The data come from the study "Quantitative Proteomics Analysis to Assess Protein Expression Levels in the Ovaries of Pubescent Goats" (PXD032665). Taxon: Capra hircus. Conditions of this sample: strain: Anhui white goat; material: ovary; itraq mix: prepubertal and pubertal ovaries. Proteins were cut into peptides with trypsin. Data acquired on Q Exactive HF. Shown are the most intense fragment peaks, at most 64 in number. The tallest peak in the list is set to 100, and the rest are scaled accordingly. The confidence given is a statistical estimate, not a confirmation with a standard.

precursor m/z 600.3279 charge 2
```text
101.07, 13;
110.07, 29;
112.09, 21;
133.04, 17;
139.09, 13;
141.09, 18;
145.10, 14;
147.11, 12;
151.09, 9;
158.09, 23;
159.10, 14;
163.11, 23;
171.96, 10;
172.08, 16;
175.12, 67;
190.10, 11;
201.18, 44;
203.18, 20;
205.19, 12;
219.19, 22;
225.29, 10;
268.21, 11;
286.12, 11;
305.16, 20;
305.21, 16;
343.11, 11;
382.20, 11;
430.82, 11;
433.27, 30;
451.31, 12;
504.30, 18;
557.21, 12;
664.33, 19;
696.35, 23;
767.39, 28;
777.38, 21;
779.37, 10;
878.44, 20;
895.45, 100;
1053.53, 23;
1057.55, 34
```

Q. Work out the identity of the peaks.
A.
  175.12 y_1 +R
  696.35 y_5
  767.39 y_6 +A
  433.27 b_1 +[iTRAQ8plex]-Q
  504.30 b_2 +A
  664.33 b_3 +C[Carbamidomethyl]
  158.09 y_1-NH3
  305.16 y_2-NH3
  101.07 imm. Q
  112.09 imm. R-NH3
  133.04 imm. C(cam)
  305.21 whole tag

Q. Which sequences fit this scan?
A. [iTRAQ8plex]-QAC[Carbamidomethyl]LTFR
Probability: 0.85
Other possibilities: something else - 0.15

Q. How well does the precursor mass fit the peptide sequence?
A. Calc. m/z 600.3290, error -1.9 ppm.